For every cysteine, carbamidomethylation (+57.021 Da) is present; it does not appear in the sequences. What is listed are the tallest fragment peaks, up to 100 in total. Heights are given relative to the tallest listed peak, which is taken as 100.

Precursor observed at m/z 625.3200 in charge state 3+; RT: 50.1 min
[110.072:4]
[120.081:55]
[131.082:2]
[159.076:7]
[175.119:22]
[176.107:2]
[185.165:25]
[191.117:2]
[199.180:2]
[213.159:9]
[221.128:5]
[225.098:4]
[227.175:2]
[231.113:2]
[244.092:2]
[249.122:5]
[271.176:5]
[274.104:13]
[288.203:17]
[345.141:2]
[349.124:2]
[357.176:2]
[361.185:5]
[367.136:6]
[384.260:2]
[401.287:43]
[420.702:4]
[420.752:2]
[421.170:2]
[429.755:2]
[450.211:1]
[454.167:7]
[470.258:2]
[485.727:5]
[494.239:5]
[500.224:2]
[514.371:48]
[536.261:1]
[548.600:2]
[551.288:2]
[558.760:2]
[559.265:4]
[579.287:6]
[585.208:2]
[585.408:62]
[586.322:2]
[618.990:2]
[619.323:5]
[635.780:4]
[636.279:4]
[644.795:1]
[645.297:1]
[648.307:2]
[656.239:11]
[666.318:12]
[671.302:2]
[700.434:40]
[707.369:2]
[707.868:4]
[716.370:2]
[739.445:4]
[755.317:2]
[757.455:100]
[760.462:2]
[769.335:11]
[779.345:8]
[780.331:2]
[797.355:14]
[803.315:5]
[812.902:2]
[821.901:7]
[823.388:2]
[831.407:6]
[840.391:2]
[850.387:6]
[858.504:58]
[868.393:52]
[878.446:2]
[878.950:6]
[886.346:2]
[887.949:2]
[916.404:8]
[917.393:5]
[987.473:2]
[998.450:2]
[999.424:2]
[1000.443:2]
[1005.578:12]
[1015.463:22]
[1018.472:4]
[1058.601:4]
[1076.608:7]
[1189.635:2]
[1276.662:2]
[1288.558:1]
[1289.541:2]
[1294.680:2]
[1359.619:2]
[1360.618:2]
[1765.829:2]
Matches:
1. VLNDHSMAFTGDALLIR as its M+1 isotope, probable, 90%
Modified residues: none
Chemical formula: C82H133N23O25S
Organism: Homo sapiens
Observed mass: 1872.938 Da (M+1 peak)
Residues the ladder does not order: V1-L2, N3-D4
Peaks accounted for:
110.072  H immonium
120.081  F immonium
131.082  TG-CO internal
159.076  TG internal
175.119  y(1)
185.165  a(2)
199.180  LL-CO internal
213.159  b(2)
221.128  FT-CO internal
225.098  HS internal
227.175  LL internal
231.113  FT-H2O internal
244.092  GDA internal
249.122  FT internal
271.176  y(2)-NH3
274.104  TGD internal
288.203  y(2)
345.141  TGDA internal
357.176  GDAL internal
367.136  NDH internal
384.260  y(3)-NH3
401.287  y(3)
420.752  y(8)-H2O++
421.170  FTGD internal
429.755  y(8)++
454.167  NDHS internal
514.371  y(4)
558.760  b(10)++
559.265  b(10)++ M+1
579.287  b(5)
585.408  y(5)
618.990  precursor-H2O+++
619.323  precursor-H2O+++ M+1
635.780  b(12)-H2O++
636.279  b(12)-H2O++ M+1
648.307  b(6)-H2O
666.318  b(6)
671.302  b(13)-H2O++
700.434  y(6)
707.369  y(13)-H2O++
707.868  y(13)-H2O++ M+1
716.370  y(13)++
739.445  y(7)-H2O
757.455  y(7)
779.345  b(7)-H2O
780.331  b(7)-NH3
797.355  b(7)
821.901  y(15)-H2O++
850.387  b(8)-H2O
858.504  y(8)
868.393  b(8)
878.446  y(16)-H2O++
878.950  y(16)-H2O++ M+1
987.473  a(9)
1005.578  y(9)
1015.463  b(9)
1058.601  y(10)-H2O
1076.608  y(10)
1189.635  y(11)-H2O
1276.662  y(12)-H2O
1288.558  b(12)
1294.680  y(12)

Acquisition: Species sampled: Homo sapiens. How were the ions fragmented? By HCD.